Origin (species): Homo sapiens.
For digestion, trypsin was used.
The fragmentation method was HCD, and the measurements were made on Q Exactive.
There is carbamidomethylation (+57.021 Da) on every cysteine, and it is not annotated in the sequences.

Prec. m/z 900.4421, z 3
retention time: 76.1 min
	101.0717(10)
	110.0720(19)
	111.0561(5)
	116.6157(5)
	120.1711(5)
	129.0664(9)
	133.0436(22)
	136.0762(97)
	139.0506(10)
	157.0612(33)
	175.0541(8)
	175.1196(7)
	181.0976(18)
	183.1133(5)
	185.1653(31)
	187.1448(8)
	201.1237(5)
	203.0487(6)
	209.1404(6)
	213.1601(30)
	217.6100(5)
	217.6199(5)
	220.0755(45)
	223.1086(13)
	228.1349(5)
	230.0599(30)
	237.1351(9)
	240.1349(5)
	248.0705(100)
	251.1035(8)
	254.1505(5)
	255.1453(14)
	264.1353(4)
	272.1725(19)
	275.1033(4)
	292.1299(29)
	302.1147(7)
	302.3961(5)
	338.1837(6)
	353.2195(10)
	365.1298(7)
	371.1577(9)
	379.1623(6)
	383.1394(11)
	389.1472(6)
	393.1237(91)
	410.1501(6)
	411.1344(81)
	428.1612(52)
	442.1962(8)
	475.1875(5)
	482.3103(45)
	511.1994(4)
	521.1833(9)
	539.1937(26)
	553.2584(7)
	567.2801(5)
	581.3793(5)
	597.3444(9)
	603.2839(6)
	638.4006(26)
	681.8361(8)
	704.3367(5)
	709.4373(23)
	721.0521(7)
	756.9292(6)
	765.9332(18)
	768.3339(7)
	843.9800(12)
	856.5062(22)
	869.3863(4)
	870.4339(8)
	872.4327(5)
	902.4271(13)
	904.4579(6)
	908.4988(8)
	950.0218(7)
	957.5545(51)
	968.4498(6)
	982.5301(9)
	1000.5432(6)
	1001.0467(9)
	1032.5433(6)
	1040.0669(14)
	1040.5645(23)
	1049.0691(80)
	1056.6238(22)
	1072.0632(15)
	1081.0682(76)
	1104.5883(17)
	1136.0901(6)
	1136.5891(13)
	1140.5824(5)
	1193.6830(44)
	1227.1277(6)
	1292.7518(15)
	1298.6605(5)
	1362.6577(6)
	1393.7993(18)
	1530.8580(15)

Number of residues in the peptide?
The peptide has 24 residues.

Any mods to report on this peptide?
Yes. Modification entry: oxidation on M7.

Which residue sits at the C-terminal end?
It is arginine (R).

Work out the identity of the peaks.
* 101.0717 = imm. Q
* 110.0720 = imm. H
* 129.0664 = int AG
* 133.0436 = a1
* 136.0762 = imm. Y
* 175.1196 = y1
* 183.1133 = int TV-H2O
* 201.1237 = int TV
* 209.1404 = int VH-CO
* 220.0755 = a2
* 223.1086 = int SY-CO
* 228.1349 = int AGV
* 230.0599 = b2-H2O
* 237.1351 = int VH
* 248.0705 = b2
* 251.1035 = int SY
* 254.1505 = int GVP
* 255.1453 = y2-NH3
* 264.1353 = int YQ-CO
* 272.1725 = y2
* 292.1299 = int YQ
* 338.1837 = int VHT
* 379.1623 = int SYQ
* 383.1394 = a3
* 393.1237 = b3-H2O
* 411.1344 = b3
* 475.1875 = int PTM(ox)E
* 482.3103 = y4
* 511.1994 = a4
* 521.1833 = b4-H2O
* 539.1937 = b4
* 581.3793 = y5
* 597.3444 = y11 2+
* 638.4006 = y6
* 709.4373 = y7
* 756.9292 = y14-H2O 2+
* 765.9332 = y14 2+
* 843.9800 = y16 2+
* 856.5062 = y8
* 908.4988 = y17 2+
* 957.5545 = y9
* 1000.5432 = y19-CH4SO 2+
* 1001.0467 = y19-CH4SO 2+ iso1
* 1032.5433 = y19 2+
* 1049.0691 = y20-CH4SO 2+
* 1056.6238 = y10
* 1072.0632 = y20-H2O 2+
* 1081.0682 = y20 2+
* 1136.0901 = y21-H2O 2+
* 1136.5891 = y21-NH3 2+
* 1193.6830 = y11
* 1292.7518 = y12
* 1393.7993 = y13
* 1530.8580 = y14

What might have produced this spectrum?
CSYQPTM(ox)EGVHTVHVTFAGVPIPR, 0.99